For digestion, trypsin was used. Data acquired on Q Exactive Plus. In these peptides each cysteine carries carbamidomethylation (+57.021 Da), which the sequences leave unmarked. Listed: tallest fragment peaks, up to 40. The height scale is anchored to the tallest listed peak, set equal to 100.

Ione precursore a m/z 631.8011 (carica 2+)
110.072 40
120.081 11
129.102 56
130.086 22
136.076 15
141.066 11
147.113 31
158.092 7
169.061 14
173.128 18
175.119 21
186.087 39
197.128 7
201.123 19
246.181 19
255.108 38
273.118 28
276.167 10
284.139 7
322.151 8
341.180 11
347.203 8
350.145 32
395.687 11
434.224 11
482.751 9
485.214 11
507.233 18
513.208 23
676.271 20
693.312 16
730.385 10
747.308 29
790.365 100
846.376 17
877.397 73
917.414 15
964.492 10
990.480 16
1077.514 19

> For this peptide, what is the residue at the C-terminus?
Arginine (R).

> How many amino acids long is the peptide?
The peptide has 11 residues.

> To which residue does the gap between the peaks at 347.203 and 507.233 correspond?
The interval measures 160.030 and matches cysteine (C) with carbamidomethylation, residue mass 160.031.

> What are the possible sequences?
#1 ANSLSPWCATR: 99%

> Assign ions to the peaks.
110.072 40 none
120.081 11 none
129.102 56 none
130.086 22 none
136.076 15 none
141.066 11 none
147.113 31 none
158.092 7 a2
169.061 14 b2-NH3
173.128 18 int(SL-CO)
175.119 21 y1
186.087 39 b2
197.128 7 none
201.123 19 int(SL)
246.181 19 none
255.108 38 b3-H2O
273.118 28 b3
276.167 10 y2
284.139 7 int(PW)
322.151 8 none
341.180 11 none
347.203 8 y3
350.145 32 none
395.687 11 y6(2+)
434.224 11 none
482.751 9 none
485.214 11 none
507.233 18 y4
513.208 23 none
676.271 20 none
693.312 16 y5
730.385 10 none
747.308 29 none
790.365 100 y6
846.376 17 none
877.397 73 y7
917.414 15 none
964.492 10 none
990.480 16 y8
1077.514 19 y9

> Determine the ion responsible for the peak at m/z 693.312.
The annotation at m/z 693.312 is y5, which stands for the last 5 residues (WCATR), charge 1+.